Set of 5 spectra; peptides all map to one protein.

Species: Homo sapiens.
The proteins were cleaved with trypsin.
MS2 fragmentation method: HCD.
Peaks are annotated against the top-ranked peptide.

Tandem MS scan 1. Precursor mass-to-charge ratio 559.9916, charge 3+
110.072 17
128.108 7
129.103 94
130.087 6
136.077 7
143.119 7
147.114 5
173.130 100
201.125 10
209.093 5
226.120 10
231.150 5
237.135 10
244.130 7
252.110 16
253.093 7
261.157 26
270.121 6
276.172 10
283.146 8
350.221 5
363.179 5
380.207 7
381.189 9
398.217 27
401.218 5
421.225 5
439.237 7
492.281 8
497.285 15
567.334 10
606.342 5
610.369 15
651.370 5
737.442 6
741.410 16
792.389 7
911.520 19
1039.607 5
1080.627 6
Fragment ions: y1 = 147.114 | y2 = 261.157 | y3 = 398.217 | y4 = 497.285 | y5 = 610.369 | y6 = 741.410 | y8 = 911.520 | y9 = 1039.607 | b2 = 201.125 | b4 = 492.281 | y1-H2O = 129.103 | y1-NH3 = 130.087 | y2-NH3 = 244.130 | y3-H2O = 380.207 | y3-NH3 = 381.189 | a2 = 173.130 | int. VH = 237.135 | int. HN = 252.110 | int. FK = 276.172 | int. LVH = 350.221 | int. KYF = 439.237 | int. KYFK = 567.334 | immonium H = 110.072 | immonium Y = 136.077
Peptide call: TVKYFKGLMLVHNK
Probability correct: 0.99
Could also be: none close

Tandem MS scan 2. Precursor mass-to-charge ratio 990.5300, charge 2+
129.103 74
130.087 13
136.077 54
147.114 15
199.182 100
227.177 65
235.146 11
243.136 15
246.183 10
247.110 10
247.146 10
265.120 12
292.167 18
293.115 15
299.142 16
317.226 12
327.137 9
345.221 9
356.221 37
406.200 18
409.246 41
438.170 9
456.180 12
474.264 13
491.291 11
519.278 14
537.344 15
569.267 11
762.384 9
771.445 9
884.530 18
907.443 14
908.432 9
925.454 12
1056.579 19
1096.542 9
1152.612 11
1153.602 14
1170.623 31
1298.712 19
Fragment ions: y1 = 147.114 | y2 = 246.183 | y3 = 409.246 | y4 = 537.344 | y6 = 771.445 | y7 = 884.530 | y9 = 1056.579 | y10 = 1170.623 | y11 = 1298.712 | b2 = 227.177 | b3 = 356.221 | b9 = 1096.542 | y1-H2O = 129.103 | y1-NH3 = 130.087 | y10-H2O = 1152.612 | y10-NH3 = 1153.602 | a2 = 199.182 | int. IE = 243.136 | int. EY-CO = 265.120 | int. YK = 292.167 | int. EY = 293.115 | int. YY-CO = 299.142 | int. YY = 327.137 | int. IEY = 406.200 | int. EYY-H2O = 438.170 | int. EYY = 456.180 | int. IEYY = 569.267 | immonium Y = 136.077
Peptide call: LIEYYKNGDLSFKYVK
Probability correct: 0.99
Could also be: none close

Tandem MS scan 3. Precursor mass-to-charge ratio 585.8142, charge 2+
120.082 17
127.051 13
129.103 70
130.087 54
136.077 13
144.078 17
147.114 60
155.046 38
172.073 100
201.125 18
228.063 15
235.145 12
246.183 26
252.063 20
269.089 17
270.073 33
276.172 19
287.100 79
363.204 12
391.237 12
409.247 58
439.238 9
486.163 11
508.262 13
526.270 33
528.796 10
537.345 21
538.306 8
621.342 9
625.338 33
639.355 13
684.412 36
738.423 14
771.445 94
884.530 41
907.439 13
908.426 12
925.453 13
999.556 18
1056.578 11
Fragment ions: y1 = 147.114 | y2 = 246.183 | y3 = 409.247 | y4 = 537.345 | y5 = 684.412 | y6 = 771.445 | y7 = 884.530 | y8 = 999.556 | y9 = 1056.578 | y9++ = 528.796 | b2 = 172.073 | b3 = 287.100 | b8 = 925.453 | y1-H2O = 129.103 | y1-NH3 = 130.087 | y3-H2O = 391.237 | b2-NH3 = 155.046 | b3-H2O = 269.089 | b3-NH3 = 270.073 | b8-H2O = 907.439 | b8-NH3 = 908.426 | a2 = 144.078 | int. LS = 201.125 | int. FK = 276.172 | int. SFK = 363.204 | int. FKY = 439.238 | int. SFKY = 526.270 | int. FKYV = 538.306 | immonium F = 120.082 | immonium Y = 136.077
Peptide call: NGDLSFKYVK
Probability correct: 0.99
Could also be: none close

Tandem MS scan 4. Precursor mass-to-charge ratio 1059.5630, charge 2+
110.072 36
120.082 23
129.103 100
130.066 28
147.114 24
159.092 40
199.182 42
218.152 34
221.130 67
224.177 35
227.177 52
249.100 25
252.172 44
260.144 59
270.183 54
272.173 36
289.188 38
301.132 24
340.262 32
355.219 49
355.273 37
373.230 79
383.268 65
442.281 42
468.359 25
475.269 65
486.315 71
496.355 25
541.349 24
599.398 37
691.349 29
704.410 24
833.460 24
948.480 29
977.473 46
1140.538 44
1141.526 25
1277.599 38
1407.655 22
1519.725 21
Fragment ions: y1 = 147.114 | y2 = 218.152 | y3 = 289.188 | y4 = 475.269 | y6 = 691.349 | y9 = 977.473 | y10 = 1140.538 | y11 = 1277.599 | y13 = 1519.725 | b2 = 260.144 | b3 = 373.230 | b4 = 486.315 | b5 = 599.398 | y1-H2O = 129.103 | b3-H2O = 355.219 | int. LI-CO = 199.182 | int. LI = 227.177 | int. HY = 301.132 | int. LII = 340.262 | int. KLI = 355.273 | int. KLII = 468.359 | immonium H = 110.072 | immonium W = 159.092
Peptide call: MKLIILEHYSQASEWAAK
Probability correct: 0.99
Could also be: none close

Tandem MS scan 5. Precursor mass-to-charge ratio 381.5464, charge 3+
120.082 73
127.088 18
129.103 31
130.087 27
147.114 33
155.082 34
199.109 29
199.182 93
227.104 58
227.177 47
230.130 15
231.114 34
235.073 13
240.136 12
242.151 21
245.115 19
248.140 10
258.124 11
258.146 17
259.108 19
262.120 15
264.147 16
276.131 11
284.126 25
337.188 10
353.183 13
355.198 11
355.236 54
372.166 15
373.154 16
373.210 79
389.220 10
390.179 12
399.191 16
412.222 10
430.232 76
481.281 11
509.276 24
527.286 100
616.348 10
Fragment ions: y1 = 147.114 | y3 = 373.210 | y4 = 430.232 | y5 = 527.286 | y5++ = 264.147 | b2 = 227.177 | b3 = 355.236 | b5 = 616.348 | y1-H2O = 129.103 | y1-NH3 = 130.087 | y2-H2O = 258.146 | y3-H2O = 355.198 | y4-H2O = 412.222 | y5-H2O = 509.276 | a2 = 199.182 | int. PG-CO = 127.088 | int. PG = 155.082 | int. PE-CO = 199.109 | int. PE = 227.104 | int. IQ = 242.151 | int. FN = 262.120 | int. GPE = 284.126 | int. IQF = 389.220 | int. QFN = 390.179 | immonium F = 120.082
Peptide call: IIQFNPGPEK
Probability correct: 0.99
Could also be: none close

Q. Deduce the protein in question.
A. Glucosamine-6-phosphate deaminase 1 (GNPDA1, P46926).

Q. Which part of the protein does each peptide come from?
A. MKLIILEHYSQASEWAAK (1-18), IIQFNPGPEK (24-33), LIEYYKNGDLSFKYVK (52-67), NGDLSFKYVK (58-67), TVKYFKGLMLVHNK (251-264).

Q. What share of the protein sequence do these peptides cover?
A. They cover 20% of the protein, 58 of its 289 residues.